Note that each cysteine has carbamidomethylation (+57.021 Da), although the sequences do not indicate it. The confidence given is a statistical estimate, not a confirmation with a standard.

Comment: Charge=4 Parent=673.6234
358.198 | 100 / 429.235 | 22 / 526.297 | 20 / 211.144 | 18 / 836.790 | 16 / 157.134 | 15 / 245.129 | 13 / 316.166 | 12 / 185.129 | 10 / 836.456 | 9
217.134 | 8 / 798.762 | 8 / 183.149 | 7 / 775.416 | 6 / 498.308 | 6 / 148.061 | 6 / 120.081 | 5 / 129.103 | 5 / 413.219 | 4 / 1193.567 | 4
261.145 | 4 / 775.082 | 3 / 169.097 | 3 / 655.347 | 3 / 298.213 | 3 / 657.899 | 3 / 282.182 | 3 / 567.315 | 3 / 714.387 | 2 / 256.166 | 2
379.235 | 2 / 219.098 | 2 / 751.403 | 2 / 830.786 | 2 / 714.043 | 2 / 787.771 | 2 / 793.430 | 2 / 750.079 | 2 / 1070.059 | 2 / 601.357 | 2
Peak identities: 148.061 [y1+ +E] | 219.098 [y2+ +A] | 1193.567 [y11+] | 1070.059 [y19++] | 751.403 [y20+++ +L] | 775.082 [y21+++ +A] | 798.762 [y22+++ +A] | 836.456 [y23+++ +L] | 185.129 [b2+ +AL] | 298.213 [b3+ +L] | 157.134 [a2+] | 256.166 [int(LAA)] | 120.081 [imm F] | 775.416 [y21+++ iso1] | 836.790 [y23+++ iso1]
ID: ALLAALGYKNVKKQPTGLSKEDFAE
P(correct): 90%
Close rivals: -
Mass error: +0.1 ppm
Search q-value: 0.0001
Taxon: Homo sapiens
Measured neutral mass: 2690.464 Da
Residues whose order the peaks leave open: A1-L2, G7-Q14, P15-F23

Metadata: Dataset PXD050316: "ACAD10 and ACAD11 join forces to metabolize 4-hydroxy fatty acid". The sample originates from Homo sapiens. Experimental condition: material: cell lysate affinity pull-down; extract: anti-HA pull-down. The protease used was Glu-C. Precursors were fragmented using HCD; instrument: Orbitrap Fusion Lumos.